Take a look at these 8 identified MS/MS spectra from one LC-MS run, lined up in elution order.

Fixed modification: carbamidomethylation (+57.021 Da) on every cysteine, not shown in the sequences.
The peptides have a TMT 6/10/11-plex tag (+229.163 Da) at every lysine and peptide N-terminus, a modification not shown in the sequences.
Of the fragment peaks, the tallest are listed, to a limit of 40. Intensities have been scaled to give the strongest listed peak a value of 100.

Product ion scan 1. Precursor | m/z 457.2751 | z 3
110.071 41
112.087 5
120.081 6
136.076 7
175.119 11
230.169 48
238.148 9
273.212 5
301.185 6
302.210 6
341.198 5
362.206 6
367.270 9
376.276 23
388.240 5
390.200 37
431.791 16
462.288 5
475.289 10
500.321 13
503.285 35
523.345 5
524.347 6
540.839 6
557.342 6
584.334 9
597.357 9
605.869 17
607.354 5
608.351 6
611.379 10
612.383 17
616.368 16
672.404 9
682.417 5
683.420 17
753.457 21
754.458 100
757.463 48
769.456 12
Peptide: TNRPPLSLSR - very likely, 90%
Bond coverage: 3 of 9
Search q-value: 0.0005
From protein: Large ribosomal subunit protein eL18 (Rpl18, P35980)
Protein's organism: Mus musculus
Assignments: intact tag = 230.17 | y(7) = 769.46 | y(1) = 175.12 | b(3)-NH3 = 584.33 | y(6) = 672.40 | b(3)(2+) = 301.19 | y(5)-H2O = 557.34 | R-NH3 immonium = 112.09 | b(4)-NH3(2+) = 341.20

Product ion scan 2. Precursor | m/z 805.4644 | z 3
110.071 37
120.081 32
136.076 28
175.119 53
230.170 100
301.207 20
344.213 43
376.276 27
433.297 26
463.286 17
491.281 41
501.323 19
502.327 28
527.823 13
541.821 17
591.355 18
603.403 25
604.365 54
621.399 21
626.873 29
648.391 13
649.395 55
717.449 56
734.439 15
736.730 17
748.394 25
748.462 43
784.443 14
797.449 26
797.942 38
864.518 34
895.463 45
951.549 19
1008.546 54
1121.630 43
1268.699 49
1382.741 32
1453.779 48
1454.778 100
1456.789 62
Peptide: VRPLNCIVAVSQNMGIGK - very likely, 90%
Bond coverage: 7 of 17
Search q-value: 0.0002
From protein: Dihydrofolate reductase (Dhfr, P00375)
Protein's organism: Mus musculus
Assignments: intact tag = 230.17 | b(9)(2+) = 626.87 | y(1) = 376.28 | y(2) = 433.30 | y(4) = 603.40 | b(8)(2+) = 591.36 | b(7)(2+) = 541.82 | y(5) = 734.44
Probably mixed in: NFLLFSSQTAVR, charge 2, m/z 806.46; its peaks: y(1) = 175.12 | b(2) = 491.28 | b(3) = 604.37 | b(4) = 717.45 | y(7) = 748.39 | b(5) = 864.52 | y(8) = 895.46 | b(6) = 951.55 | y(9) = 1008.55 | y(10) = 1121.63 | y(11) = 1268.70

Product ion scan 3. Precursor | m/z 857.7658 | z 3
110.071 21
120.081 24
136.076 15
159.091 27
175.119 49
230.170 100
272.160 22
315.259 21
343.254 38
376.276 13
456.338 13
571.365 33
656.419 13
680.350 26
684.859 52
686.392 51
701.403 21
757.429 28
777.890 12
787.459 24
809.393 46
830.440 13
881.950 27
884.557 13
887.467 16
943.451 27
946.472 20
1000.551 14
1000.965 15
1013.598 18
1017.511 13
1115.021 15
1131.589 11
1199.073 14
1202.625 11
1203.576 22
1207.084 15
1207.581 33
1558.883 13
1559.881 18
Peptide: LLDDAMEADKSDEWFATR - near certain, 99%
Bond coverage: 10 of 17
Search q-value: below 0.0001
From protein: Glyoxalase domain-containing protein 4 (Glod4, Q9CPV4)
Protein's organism: Mus musculus
Assignments: intact tag = 230.17 | y(9)(2+) = 684.86 | b(4) = 686.39 | y(1) = 175.12 | y(6) = 809.39 | b(1) = 343.25 | b(3) = 571.37 | b(5) = 757.43 | y(14)(2+) = 943.45 | b(12)(2+) = 881.95 | W immonium = 159.09 | y(5) = 680.35 | F immonium = 120.08 | b(9) = 1203.58 | a(1) = 315.26 | b(13)(2+) = 946.47 | y(17)(2+) = 1115.02 | y(15)(2+) = 1000.97 | b(7) = 1017.51 | b(2) = 456.34 | y(11)(2+) = 777.89

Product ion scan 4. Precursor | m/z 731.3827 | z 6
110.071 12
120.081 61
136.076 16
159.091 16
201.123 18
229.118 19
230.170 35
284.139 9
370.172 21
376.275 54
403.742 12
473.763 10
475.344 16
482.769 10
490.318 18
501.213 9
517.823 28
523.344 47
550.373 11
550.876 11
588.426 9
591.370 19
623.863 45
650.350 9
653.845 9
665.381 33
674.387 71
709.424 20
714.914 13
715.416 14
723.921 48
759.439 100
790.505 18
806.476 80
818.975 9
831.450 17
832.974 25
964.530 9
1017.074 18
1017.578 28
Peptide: KIGYNPDTVAFVPISGWNGDNMLEPSANMPWFK - very likely, 90%
Bond coverage: 11 of 32
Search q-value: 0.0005
From protein: Elongation factor 1-alpha 1 (Eef1a1, P10126)
Protein's organism: Mus musculus
Assignments: b(10)(2+) = 759.44 | y(4) = 806.48 | b(8)(2+) = 674.39 | F immonium = 120.08 | y(1) = 376.28 | b(9)(2+) = 723.92 | y(2) = 523.34 | b(7)(2+) = 623.86 | intact tag = 230.17 | b(8)-H2O(2+) = 665.38 | b(5)(2+) = 517.82 | b(11)(2+) = 832.97 | PSAN internal = 370.17 | y(3) = 709.42 | TV internal = 201.12 | Y immonium = 136.08 | W immonium = 159.09 | b(9)-H2O(2+) isotope = 715.42 | b(9)-H2O(2+) = 714.91 | y(4)(2+) = 403.74 | PSANM internal = 501.21 | PW internal = 284.14 | y(9)(2+) = 653.85

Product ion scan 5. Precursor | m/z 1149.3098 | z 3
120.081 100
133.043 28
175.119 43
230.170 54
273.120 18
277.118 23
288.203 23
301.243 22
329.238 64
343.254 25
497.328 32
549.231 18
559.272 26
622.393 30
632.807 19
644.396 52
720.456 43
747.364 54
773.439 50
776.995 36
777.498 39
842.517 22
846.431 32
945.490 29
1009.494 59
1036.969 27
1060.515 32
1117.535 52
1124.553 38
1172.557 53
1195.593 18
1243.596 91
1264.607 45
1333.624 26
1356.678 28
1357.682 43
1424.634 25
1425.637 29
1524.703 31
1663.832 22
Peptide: LPFKPTTPVIMVGPGTGVAPFMGFIQER - very likely, 90%
Bond coverage: 9 of 27
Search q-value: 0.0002
From protein: NADPH--cytochrome P450 reductase (Por, P37040)
Protein's organism: Mus musculus
Assignments: F immonium = 120.08 | y(8)-H2O = 1009.49 | intact tag = 230.17 | y(1) = 175.12 | b(9)(2+) = 720.46 | b(10)(2+) isotope = 777.50 | y(9) = 1124.55 | b(10)(2+) = 777.00 | b(7)(2+) = 622.39 | b(1) = 343.25 | y(16) = 1663.83 | b(11)(2+) = 842.52 | y(10) = 1195.59

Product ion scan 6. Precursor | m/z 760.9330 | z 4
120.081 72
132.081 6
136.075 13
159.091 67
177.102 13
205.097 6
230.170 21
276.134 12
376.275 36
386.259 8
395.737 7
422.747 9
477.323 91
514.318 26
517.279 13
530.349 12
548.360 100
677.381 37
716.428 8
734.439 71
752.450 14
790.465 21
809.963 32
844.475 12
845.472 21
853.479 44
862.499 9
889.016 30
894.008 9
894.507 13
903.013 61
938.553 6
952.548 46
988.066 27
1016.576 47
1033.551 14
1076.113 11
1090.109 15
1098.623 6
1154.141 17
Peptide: GVQYLNEIKDSVVAGFQWATK - near certain, 99%
Bond coverage: 17 of 20
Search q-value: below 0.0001
From protein: Elongation factor 2 (Eef2, P58252)
Protein's organism: Mus musculus
Assignments: y(3) = 548.36 | y(2) = 477.32 | F immonium = 120.08 | y(4) = 734.44 | W immonium = 159.09 | b(12)(2+) = 903.01 | b(15)(2+) = 1016.58 | b(13)(2+) = 952.55 | b(11)(2+) = 853.48 | b(4) = 677.38 | y(1) = 376.28 | b(10)(2+) = 809.96 | b(14)(2+) = 988.07 | b(3) = 514.32 | intact tag = 230.17 | b(5) = 790.47 | y(5)-NH3 = 845.47 | b(17)(2+) = 1154.14 | b(16)(2+) = 1090.11 | b(9)(2+) = 752.45 | b(7) = 1033.55 | GF-CO internal = 177.10 | b(12)-NH3(2+) = 894.51 | Y immonium = 136.08 | FQ internal = 276.13 | y(3)-H2O = 530.35 | y(5) = 862.50 | b(12)-H2O(2+) = 894.01 | y(5)-H2O(2+) = 422.75 | b(2) = 386.26 | y(4)-H2O = 716.43 | GF internal = 205.10

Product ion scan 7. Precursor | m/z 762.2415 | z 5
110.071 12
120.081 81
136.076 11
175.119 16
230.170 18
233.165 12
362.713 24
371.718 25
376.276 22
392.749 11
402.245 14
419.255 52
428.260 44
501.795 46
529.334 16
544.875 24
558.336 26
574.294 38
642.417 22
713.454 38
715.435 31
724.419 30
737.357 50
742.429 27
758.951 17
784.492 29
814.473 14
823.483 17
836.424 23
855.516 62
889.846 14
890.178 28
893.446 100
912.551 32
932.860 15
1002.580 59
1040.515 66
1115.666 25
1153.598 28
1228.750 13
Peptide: WLLAAAGVEFEEKFIQSPEDLEKLK - near certain, 99%
Bond coverage: 11 of 24
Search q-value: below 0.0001
Assignments: F immonium = 120.08 | b(4) = 713.45 | b(7) = 912.55 | y(8)(2+) = 715.44 | b(5) = 784.49 | y(16)(3+) isotope = 890.18 | y(5)(2+) = 544.88 | b(3) = 642.42 | y(1) = 376.28 | intact tag = 230.17 | y(9)(2+) = 758.95 | b(2) = 529.33 | y(17)(3+) = 932.86 | y(10)-NH3(2+) = 814.47 | y(16)(3+) = 889.85

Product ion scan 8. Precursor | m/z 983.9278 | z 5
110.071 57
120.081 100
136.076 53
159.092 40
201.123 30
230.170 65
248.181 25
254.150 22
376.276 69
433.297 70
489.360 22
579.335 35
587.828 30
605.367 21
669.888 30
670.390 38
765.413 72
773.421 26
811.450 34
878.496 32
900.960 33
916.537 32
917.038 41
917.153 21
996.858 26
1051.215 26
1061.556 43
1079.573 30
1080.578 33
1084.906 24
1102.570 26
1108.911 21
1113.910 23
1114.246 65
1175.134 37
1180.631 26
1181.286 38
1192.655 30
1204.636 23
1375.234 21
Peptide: YSVWIGGSILASLSTFQQMWISKQEYDESGPSIVHRK - very likely, 90%
Bond coverage: 12 of 36
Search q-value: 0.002
Assignments: F immonium = 120.08 | b(4) = 765.41 | y(1) = 376.28 | y(24)(3+) isotope = 1114.25 | intact tag = 230.17 | H immonium = 110.07 | Y immonium = 136.08 | b(8)-H2O = 1061.56 | W immonium = 159.09 | y(10)(2+) isotope = 670.39 | b(3) = 579.34 | b(8) isotope = 1080.58 | b(5) = 878.50 | b(9) = 1192.66 | y(10)(2+) = 669.89 | b(8) = 1079.57 | SI internal = 201.12 | y(16)(3+) = 773.42 | y(22)(3+) = 1051.22 | y(23)(3+) = 1084.91 | y(24)(3+) = 1113.91 | y(9)(2+) = 605.37

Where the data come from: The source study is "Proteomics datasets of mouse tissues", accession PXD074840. Source species: Mus musculus. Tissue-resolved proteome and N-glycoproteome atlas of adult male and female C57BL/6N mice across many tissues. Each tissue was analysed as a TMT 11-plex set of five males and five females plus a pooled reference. Digestion of the proteins employed trypsin. Instrument: Orbitrap Exploris 240 (fragmentation by HCD).